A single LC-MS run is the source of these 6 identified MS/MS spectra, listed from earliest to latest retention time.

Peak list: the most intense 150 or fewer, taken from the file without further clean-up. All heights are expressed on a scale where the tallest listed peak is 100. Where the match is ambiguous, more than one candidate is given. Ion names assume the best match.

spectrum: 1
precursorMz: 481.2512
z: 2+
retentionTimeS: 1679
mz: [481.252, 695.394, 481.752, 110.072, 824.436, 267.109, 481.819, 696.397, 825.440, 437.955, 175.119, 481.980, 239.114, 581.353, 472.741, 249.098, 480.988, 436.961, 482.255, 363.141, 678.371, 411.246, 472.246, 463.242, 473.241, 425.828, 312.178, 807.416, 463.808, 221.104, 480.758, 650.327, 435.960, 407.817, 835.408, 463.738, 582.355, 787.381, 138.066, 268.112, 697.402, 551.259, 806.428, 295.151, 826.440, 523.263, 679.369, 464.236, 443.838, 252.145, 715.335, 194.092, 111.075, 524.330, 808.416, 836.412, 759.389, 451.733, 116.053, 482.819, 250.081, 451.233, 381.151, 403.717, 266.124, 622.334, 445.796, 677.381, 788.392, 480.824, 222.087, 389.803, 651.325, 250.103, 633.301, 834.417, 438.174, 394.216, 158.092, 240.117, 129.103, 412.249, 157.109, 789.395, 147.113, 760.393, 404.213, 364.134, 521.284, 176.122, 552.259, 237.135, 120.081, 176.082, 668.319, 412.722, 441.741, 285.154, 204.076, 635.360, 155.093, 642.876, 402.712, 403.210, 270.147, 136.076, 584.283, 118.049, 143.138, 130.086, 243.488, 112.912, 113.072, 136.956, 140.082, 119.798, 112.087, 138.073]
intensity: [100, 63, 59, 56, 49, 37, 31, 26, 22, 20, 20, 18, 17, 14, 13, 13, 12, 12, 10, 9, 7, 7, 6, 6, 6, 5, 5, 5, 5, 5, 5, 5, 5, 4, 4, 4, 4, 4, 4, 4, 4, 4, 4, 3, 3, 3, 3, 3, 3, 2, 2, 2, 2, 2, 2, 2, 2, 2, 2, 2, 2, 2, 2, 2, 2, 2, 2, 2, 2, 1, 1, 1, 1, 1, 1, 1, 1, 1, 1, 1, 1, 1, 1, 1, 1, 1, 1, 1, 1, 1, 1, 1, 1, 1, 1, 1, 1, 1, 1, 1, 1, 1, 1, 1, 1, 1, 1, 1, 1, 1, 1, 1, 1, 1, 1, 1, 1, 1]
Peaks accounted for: 175.119 = y1 +R, 312.178 = y2 +H, 411.246 = y3 +V, 524.330 = y4 +I, 581.353 = y5 +G, 695.394 = y6 +N, 824.436 = y7 +E, 412.722 = y7++, 267.109 = b2 +HE, 381.151 = b3 +N, 438.174 = b4 +G, 551.259 = b5 +I, 650.327 = b6 +V, 787.381 = b7 +H, 157.109 = y1-H2O, 158.092 = y1-NH3, 295.151 = y2-NH3, 394.216 = y3-NH3, 678.371 = y6-NH3, 806.428 = y7-H2O, 807.416 = y7-NH3, 403.717 = y7-H2O++, 404.213 = y7-NH3++, 249.098 = b2-H2O, 363.141 = b3-H2O, 633.301 = b6-NH3, 239.114 = a2, 523.263 = a5, 622.334 = a6, 759.389 = a7, 472.246 = parent-H2O++, 472.741 = parent-NH3++, 481.252 = parent++, 237.135 = internal VH, 285.154 = internal NGI, 110.072 = imm. H, 112.087 = imm. R-NH3, 111.075 = imm. H iso1, 176.122 = y1 iso1, 240.117 = a2 iso1, 250.103 = b2-H2O iso1, 268.112 = b2 iso1, 412.249 = y3 iso1, 473.241 = parent-NH3++ iso1, 481.752 = parent++ iso1, 482.255 = parent++ iso2, 552.259 = b5 iso1, 582.355 = y5 iso1, 651.325 = b6 iso1, 679.369 = y6-NH3 iso1, 696.397 = y6 iso1, 697.402 = y6 iso2, 760.393 = a7 iso1, 788.392 = b7 iso1, 789.395 = b7 iso2, 808.416 = y7-NH3 iso1, 825.440 = y7 iso1, 826.440 = y7 iso2
Interpretation: HENGIVHR 99%
Calculated mass: 960.4890 Da
Order not shown by the fragments: none

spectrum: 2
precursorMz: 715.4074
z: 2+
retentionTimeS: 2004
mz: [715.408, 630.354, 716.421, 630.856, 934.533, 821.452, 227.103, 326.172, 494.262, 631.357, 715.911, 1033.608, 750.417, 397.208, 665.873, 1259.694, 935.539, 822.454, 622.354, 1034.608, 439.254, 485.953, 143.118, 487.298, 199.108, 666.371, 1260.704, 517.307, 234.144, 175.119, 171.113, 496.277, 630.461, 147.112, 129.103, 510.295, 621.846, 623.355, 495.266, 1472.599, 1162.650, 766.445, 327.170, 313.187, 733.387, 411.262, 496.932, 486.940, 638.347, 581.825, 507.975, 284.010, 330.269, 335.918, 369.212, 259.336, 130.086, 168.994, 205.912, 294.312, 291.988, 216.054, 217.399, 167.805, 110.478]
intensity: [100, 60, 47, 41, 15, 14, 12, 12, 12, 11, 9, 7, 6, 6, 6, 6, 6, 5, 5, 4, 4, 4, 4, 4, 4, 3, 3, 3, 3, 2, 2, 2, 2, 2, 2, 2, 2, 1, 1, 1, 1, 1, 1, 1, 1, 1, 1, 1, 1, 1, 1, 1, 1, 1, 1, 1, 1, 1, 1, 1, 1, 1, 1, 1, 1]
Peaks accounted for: 147.112 = y1 +K, 234.144 = y2 +S, 494.262 = y4 +PY, 622.354 = y5 +K, 750.417 = y6 +Q, 821.452 = y7 +A, 934.533 = y8 +L, 1162.650 = y10 +EV, 581.825 = y10++, 1259.694 = y11 +P, 630.354 = y11++, 665.873 = y12++ +A, 171.113 = b2 +VA, 397.208 = b4 +PE, 496.277 = b5 +V, 1033.608 = b10, 517.307 = b10++, 129.103 = y1-H2O, 130.086 = y1-NH3, 733.387 = y6-NH3, 621.846 = y11-NH3++, 143.118 = a2, 369.212 = a4, 715.408 = parent++, 199.108 = internal PE-CO, 227.103 = internal PE, 313.187 = internal LAQ, 326.172 = internal PEV, 439.254 = internal PEVL, 510.295 = internal PEVLA, 638.347 = internal PEVLAQ, 495.266 = y4 iso1, 623.355 = y5 iso1, 630.856 = y11++ iso1, 631.357 = y11++ iso2, 666.371 = y12++ iso1, 715.911 = parent++ iso1, 822.454 = y7 iso1, 935.539 = y8 iso1, 1034.608 = b10 iso1, 1260.704 = y11 iso1
Interpretation: VAPEVLAQKPYSK 99%
Calculated mass: 1428.7977 Da
Order not shown by the fragments: none

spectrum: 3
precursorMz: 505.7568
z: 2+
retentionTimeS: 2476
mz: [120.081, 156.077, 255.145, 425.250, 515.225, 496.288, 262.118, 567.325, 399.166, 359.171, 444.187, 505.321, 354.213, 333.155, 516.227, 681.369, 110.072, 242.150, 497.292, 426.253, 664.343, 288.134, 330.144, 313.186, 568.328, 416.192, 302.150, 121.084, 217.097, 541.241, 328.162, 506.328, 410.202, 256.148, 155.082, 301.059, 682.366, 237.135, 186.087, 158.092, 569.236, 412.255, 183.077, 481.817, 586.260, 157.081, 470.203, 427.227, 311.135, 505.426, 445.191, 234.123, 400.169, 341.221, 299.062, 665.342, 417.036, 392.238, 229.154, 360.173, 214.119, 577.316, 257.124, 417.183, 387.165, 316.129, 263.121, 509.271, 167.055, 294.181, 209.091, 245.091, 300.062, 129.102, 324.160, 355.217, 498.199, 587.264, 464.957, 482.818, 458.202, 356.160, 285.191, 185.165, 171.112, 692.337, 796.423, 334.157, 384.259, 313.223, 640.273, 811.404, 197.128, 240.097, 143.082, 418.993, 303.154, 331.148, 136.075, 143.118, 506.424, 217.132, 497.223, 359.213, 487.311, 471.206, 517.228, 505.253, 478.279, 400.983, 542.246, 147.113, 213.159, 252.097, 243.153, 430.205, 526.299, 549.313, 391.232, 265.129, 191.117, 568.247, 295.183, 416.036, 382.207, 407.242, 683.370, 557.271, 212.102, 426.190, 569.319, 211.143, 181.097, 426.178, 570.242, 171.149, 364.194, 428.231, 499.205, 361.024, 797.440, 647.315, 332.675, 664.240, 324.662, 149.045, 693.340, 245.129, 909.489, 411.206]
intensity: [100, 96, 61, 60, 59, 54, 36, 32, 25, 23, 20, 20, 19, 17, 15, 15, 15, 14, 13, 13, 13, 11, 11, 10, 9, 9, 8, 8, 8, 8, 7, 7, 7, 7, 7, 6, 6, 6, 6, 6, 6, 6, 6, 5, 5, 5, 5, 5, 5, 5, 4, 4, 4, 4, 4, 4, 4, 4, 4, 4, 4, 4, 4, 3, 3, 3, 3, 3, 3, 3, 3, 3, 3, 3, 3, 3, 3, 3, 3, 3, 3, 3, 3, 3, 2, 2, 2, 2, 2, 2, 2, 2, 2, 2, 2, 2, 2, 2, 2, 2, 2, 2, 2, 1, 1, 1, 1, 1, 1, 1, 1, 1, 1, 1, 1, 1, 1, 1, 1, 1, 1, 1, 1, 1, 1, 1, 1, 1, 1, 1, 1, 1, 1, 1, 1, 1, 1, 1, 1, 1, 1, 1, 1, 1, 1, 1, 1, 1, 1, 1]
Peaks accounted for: 156.077 = y1 +H, 255.145 = y2 +V, 354.213 = y3 +V, 425.250 = y4 +A, 496.288 = y5 +A, 567.325 = y6 +A, 681.369 = y7 +N, 183.077 = b2 +(-17.03)-QA, 330.144 = b3 +F, 444.187 = b4 +N, 515.225 = b5 +A, 586.260 = b6 +A, 237.135 = y2-H2O, 407.242 = y4-H2O, 664.343 = y7-NH3, 332.675 = y7-NH3++, 811.404 = y8-NH3, 426.178 = b4-H2O, 498.199 = b5-NH3, 568.247 = b6-H2O, 569.236 = b6-NH3, 640.273 = b7-NH3, 155.082 = a2, 302.150 = a3, 416.192 = a4, 143.082 = internal AA, 143.118 = internal AV-CO, 158.092 = internal NA-CO, 171.112 = internal AV, 186.087 = internal NA, 214.119 = internal AAA, 234.123 = internal FN-CO, 242.150 = internal AAV, 257.124 = internal NAA, 262.118 = internal FN, 313.186 = internal AAAV, 328.162 = internal NAAA, 333.155 = internal AFN, 110.072 = imm. H, 120.081 = imm. F, 121.084 = imm. F iso1, 157.081 = y1 iso1, 243.153 = internal AAV iso1, 256.148 = y2 iso1, 263.121 = internal FN iso1, 303.154 = a3 iso1, 331.148 = b3 iso1, 334.157 = internal AFN iso1, 355.217 = y3 iso1, 426.253 = y4 iso1, 445.191 = b4 iso1, 497.292 = y5 iso1, 499.205 = b5-NH3 iso1, 516.227 = b5 iso1, 517.228 = b5 iso2, 568.328 = y6 iso1, 570.242 = b6-NH3 iso1, 587.264 = b6 iso1, 665.342 = y7-NH3 iso1
Interpretation: (-17.03)-QAFNAAAVVH 99%
Calculated mass: 1009.4981 Da
From protein: Calcium/calmodulin-dependent protein kinase type 1G (CAMK1G, Q96NX5)
Protein positions: 306-315
Order not shown by the fragments: Q1-A2

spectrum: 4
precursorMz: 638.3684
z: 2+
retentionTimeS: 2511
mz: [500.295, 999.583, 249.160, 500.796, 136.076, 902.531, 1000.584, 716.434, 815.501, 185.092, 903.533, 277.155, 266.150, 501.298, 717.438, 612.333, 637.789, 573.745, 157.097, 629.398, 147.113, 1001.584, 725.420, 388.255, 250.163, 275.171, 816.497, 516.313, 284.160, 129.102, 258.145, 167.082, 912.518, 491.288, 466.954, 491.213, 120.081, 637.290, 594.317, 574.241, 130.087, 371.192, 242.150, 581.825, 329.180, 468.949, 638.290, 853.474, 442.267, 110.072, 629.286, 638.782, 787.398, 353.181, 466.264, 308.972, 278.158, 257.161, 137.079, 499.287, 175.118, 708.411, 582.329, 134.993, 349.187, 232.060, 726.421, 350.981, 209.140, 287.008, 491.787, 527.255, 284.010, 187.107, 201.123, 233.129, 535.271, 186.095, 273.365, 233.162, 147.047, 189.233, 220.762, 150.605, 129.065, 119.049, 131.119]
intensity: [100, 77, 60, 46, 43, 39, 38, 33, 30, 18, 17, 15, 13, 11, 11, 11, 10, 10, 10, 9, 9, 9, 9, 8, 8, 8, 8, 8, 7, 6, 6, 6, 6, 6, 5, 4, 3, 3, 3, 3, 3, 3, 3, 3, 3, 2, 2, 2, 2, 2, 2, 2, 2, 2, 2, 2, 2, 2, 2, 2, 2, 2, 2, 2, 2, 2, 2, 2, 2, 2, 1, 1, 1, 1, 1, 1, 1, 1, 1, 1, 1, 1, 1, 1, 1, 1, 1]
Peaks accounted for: 147.113 = y1 +K, 275.171 = y2 +Q, 388.255 = y3 +I, 516.313 = y4 +Q, 629.398 = y5 +L, 716.434 = y6 +S, 815.501 = y7 +V, 902.531 = y8 +S, 999.583 = y9 +P, 500.295 = y9++, 581.825 = y10++ +Y, 277.155 = b2 +IY, 129.102 = y1-H2O, 130.087 = y1-NH3, 257.161 = y2-H2O, 258.145 = y2-NH3, 499.287 = y4-NH3, 491.288 = y9-H2O++, 249.160 = a2, 157.097 = internal PS-CO, 167.082 = internal PS-H2O, 185.092 = internal PS, 187.107 = internal SV, 201.123 = internal SL, 242.150 = internal LQ, 266.150 = internal PSV-H2O, 284.160 = internal PSV, 329.180 = internal SLQ, 371.192 = internal PSVS, 442.267 = internal SLQI, 612.333 = internal PSVSLQ, 136.076 = imm. Y, 137.079 = imm. Y iso1, 186.095 = internal PS iso1, 250.163 = a2 iso1, 278.158 = b2 iso1, 491.787 = y9-H2O++ iso1, 500.796 = y9++ iso1, 501.298 = y9++ iso2, 582.329 = y10++ iso1, 717.438 = y6 iso1, 816.497 = y7 iso1, 903.533 = y8 iso1, 1000.584 = y9 iso1, 1001.584 = y9 iso2
Interpretation: IYPSVSLQIQK 99%
Calculated mass: 1274.7234 Da
From protein: Calcium/calmodulin-dependent protein kinase type 1G (CAMK1G, Q96NX5)
Protein positions: 287-297
Order not shown by the fragments: none

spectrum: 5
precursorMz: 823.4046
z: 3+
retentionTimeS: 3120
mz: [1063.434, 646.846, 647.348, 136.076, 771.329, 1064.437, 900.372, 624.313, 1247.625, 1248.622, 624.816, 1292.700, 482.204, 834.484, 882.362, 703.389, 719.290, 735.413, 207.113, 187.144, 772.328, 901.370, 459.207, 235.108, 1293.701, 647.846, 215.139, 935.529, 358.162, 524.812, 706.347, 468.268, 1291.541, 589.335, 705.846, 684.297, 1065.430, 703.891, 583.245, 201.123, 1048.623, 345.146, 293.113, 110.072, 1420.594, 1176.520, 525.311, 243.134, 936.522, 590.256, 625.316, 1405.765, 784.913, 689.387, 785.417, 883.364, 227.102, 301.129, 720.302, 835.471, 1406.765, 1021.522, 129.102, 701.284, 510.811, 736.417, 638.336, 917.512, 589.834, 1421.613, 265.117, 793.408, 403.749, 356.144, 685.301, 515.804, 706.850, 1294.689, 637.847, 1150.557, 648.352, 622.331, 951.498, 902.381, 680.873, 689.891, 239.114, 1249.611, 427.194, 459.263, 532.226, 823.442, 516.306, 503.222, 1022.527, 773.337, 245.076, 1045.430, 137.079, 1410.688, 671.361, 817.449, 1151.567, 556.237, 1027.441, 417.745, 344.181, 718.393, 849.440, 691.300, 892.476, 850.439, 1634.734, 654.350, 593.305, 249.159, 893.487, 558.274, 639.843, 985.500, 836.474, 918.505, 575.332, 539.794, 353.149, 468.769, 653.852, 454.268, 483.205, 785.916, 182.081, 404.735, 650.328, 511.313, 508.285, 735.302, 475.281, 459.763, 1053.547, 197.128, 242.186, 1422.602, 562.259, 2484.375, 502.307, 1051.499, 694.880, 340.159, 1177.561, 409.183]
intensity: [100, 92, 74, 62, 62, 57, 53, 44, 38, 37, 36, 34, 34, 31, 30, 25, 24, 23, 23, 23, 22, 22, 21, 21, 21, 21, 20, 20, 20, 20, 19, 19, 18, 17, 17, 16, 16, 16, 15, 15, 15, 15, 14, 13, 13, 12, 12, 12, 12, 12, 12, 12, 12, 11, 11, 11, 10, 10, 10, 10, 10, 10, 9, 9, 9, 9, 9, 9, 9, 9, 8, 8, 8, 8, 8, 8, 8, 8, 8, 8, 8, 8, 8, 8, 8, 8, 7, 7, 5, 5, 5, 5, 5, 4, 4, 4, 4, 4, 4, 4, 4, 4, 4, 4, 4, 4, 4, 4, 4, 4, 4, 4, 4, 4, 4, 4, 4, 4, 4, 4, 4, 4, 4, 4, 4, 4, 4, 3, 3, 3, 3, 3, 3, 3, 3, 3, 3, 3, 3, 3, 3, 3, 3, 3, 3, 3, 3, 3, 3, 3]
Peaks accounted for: 182.081 = y1 +Y, 345.146 = y2 +Y, 482.204 = y3 +H, 583.245 = y4 +T, 684.297 = y5 +T, 771.329 = y6 +S, 900.372 = y7 +E, 1063.434 = y8 +Y, 532.226 = y8++, 1176.520 = y9 +I, 1291.541 = y10 +D, 1420.594 = y11 +E, 1634.734 = y13 +TL, 242.186 = b2 +IK, 508.285 = b4 +HE, 622.331 = b5 +N, 735.413 = b6 +I, 834.484 = b7 +V, 417.745 = b7++, 935.529 = b8 +T, 468.268 = b8++, 1048.623 = b9 +L, 524.812 = b9++, 589.335 = b10++ +E, 1292.700 = b11 +D, 646.846 = b11++, 1405.765 = b12 +I, 703.389 = b12++, 784.913 = b13++ +Y, 849.440 = b14++ +E, 882.362 = y7-H2O, 1045.430 = y8-H2O, 718.393 = b6-NH3, 817.449 = b7-NH3, 917.512 = b8-H2O, 459.263 = b8-H2O++, 515.804 = b9-H2O++, 637.847 = b11-H2O++, 638.336 = b11-NH3++, 694.880 = b12-NH3++, 985.500 = b17-NH3++, 187.144 = internal TL-CO, 197.128 = internal TL-H2O, 201.123 = internal VT, 215.139 = internal TL, 239.114 = internal TH, 243.134 = internal LE, 245.076 = internal ED, 265.117 = internal YE-CO, 293.113 = internal YE, 301.129 = internal HY, 340.159 = internal TTH, 344.181 = internal TLE, 358.162 = internal LED, 427.194 = internal STTH, 459.207 = internal TLED, 503.222 = internal TTHY, 110.072 = imm. H, 136.076 = imm. Y, 137.079 = imm. Y iso1, 459.763 = b8-H2O++ iso1, 468.769 = b8++ iso1, 483.205 = y3 iso1, 516.306 = b9-H2O++ iso1, 525.311 = b9++ iso1, 589.834 = b10++ iso1, 647.348 = b11++ iso1, 647.846 = b11++ iso2, 648.352 = b11++ iso3, 685.301 = y5 iso1, 703.891 = b12++ iso1, 736.417 = b6 iso1, 772.328 = y6 iso1, 773.337 = y6 iso2, 785.417 = b13++ iso1, 785.916 = b13++ iso2, 883.364 = y7-H2O iso1, 901.370 = y7 iso1, 902.381 = y7 iso2, 1064.437 = y8 iso1, 1293.701 = b11 iso1, 1406.765 = b12 iso1
Interpretation: IKHENIVTLEDIYESTTHYY 99%
Calculated mass: 2467.1907 Da
From protein: Calcium/calmodulin-dependent protein kinase type 1G (CAMK1G, Q96NX5)
Protein positions: 75-94
Order not shown by the fragments: I1-K2, H3-E4

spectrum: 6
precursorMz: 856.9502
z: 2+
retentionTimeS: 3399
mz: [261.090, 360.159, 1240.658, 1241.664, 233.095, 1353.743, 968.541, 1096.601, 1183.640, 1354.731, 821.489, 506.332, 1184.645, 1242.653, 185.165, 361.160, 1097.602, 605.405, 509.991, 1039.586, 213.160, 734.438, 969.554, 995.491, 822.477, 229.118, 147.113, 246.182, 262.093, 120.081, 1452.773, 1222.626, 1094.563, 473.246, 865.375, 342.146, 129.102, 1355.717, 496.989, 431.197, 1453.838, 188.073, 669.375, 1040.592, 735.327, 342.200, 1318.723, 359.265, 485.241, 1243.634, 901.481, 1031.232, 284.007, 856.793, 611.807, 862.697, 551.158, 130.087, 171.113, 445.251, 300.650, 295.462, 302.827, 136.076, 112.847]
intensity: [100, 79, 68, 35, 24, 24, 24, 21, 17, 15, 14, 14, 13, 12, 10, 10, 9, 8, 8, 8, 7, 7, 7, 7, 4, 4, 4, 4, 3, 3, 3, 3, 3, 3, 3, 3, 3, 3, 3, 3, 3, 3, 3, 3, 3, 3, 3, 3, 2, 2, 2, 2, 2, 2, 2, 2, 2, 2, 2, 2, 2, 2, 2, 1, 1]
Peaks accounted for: 147.113 = y1 +K, 246.182 = y2 +V, 359.265 = y3 +L, 506.332 = y4 +F, 605.405 = y5 +V, 734.438 = y6 +E, 821.489 = y7 +S, 968.541 = y8 +F, 1039.586 = y9 +A, 1096.601 = y10 +G, 1183.640 = y11 +S, 1240.658 = y12 +G, 1353.743 = y13 +L, 261.090 = b2 +ME, 360.159 = b3 +V, 473.246 = b4 +L, 129.102 = y1-H2O, 130.087 = y1-NH3, 1222.626 = y12-H2O, 342.146 = b3-H2O, 233.095 = a2, 445.251 = a4, 171.113 = internal LG, 185.165 = internal VL-CO, 213.160 = internal VL, 229.118 = internal EV, 342.200 = internal EVL, 120.081 = imm. F, 262.093 = b2 iso1, 361.160 = b3 iso1, 1040.592 = y9 iso1, 1097.602 = y10 iso1, 1184.645 = y11 iso1, 1241.664 = y12 iso1
Interpretation: MEVLGSGAFSEVFLVK 99%
Calculated mass: 1711.8855 Da
From protein: Calcium/calmodulin-dependent protein kinase type 1G (CAMK1G, Q96NX5)
Protein positions: 26-41
Order not shown by the fragments: M1-E2

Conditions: Sample: Homo sapiens. Fragmented using HCD.